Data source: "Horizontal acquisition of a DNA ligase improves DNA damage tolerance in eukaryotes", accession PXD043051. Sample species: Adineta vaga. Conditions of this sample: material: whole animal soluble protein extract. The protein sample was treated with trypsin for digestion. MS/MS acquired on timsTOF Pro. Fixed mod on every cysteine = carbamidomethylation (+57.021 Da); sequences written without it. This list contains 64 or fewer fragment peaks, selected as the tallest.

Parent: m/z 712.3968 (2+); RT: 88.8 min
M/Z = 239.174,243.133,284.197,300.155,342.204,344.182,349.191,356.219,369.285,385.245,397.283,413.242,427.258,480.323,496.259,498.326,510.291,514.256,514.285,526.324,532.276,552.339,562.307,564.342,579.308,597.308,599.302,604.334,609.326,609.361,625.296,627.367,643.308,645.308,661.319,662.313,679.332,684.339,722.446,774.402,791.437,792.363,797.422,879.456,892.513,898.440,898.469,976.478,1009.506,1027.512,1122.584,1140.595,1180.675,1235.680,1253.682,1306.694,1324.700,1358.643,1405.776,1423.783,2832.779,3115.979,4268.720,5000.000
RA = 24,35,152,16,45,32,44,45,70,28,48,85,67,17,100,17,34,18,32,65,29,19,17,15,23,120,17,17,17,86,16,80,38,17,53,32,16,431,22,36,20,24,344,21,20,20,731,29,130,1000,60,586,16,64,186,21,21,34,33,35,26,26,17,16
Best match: VAILETLSTFMAK - 99%
Formula: C65H110N14O19S
Calculated mass: 1422.7792 Da
Share of listed intensity explained: 82%
Bonds covered: 9 of 12
Precursor neutral mass: 1422.779 Da
Order not shown by the fragments: V1-A2, M11-K13
Fragment matches: 349.191 = y3+, 496.259 = y4+, 597.308 = y5+, 684.339 = y6+, 797.422 = y7+, 898.469 = y8+, 1027.512 = y9+, 514.256 = y9++, 1140.595 = y10+, 1253.682 = y11+, 284.197 = b3+, 397.283 = b4+, 526.324 = b5+, 627.367 = b6+, 1009.506 = y9-H2O+, 1122.584 = y10-H2O+, 1235.680 = y11-H2O+, 609.361 = b6-H2O+, 722.446 = b7-H2O+, 369.285 = a4+, 498.326 = a5+, 1423.783 = parent+, 243.133 = LE internal, 344.182 = LET internal, 356.219 = ILE internal, 427.258 = AILE internal